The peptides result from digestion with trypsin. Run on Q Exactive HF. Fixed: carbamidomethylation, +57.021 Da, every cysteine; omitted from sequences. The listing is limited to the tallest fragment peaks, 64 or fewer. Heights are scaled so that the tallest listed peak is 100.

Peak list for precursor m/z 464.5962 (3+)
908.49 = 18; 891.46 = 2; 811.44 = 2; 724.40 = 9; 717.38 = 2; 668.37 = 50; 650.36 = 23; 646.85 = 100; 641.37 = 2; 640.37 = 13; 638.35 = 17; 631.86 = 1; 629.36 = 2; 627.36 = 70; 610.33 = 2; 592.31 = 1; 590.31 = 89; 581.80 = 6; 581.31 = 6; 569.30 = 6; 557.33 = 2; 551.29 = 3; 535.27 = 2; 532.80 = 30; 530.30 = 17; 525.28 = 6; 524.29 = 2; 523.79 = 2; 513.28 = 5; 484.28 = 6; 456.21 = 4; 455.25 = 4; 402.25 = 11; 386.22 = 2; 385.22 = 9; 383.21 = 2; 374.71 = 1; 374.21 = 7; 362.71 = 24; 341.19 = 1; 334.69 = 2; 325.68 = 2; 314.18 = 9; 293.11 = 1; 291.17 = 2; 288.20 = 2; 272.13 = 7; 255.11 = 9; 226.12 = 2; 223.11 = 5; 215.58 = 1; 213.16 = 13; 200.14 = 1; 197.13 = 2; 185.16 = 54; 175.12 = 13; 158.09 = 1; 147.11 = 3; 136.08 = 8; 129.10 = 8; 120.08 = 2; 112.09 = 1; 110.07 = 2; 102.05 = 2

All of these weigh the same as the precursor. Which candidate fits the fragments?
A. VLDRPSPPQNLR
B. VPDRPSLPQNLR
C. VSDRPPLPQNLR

Answer: A
b and y ions matched to peaks: 19 for A, 9 for B and 8 for C.

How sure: 0.99
Peak annotations: 175.12 y1+; 288.20 y2+; 402.25 y3+; 530.30 y4+; 627.36 y5+; 314.18 y5++; 724.40 y6+; 362.71 y6++; 811.44 y7+; 908.49 y8+; 532.80 y9++; 590.31 y10++; 646.85 y11++; 213.16 b2+; 484.28 b4+; 291.17 b5++; 668.37 b6+; 334.69 b6++; 383.21 b7++; 158.09 y1-NH3+; 385.22 y3-NH3+; 513.28 y4-NH3+; 610.33 y5-NH3+; 891.46 y8-NH3+; 523.79 y9-H2O++; 524.29 y9-NH3++; 581.31 y10-H2O++; 581.80 y10-NH3++; 638.35 y11-NH3++; 650.36 b6-H2O+; 325.68 b6-H2O++; 374.21 b7-H2O++; 185.16 a2+; 640.37 a6+; 226.12 PQ internal; 272.13 DR internal; 341.19 RPS internal; 112.09 imm R-NH3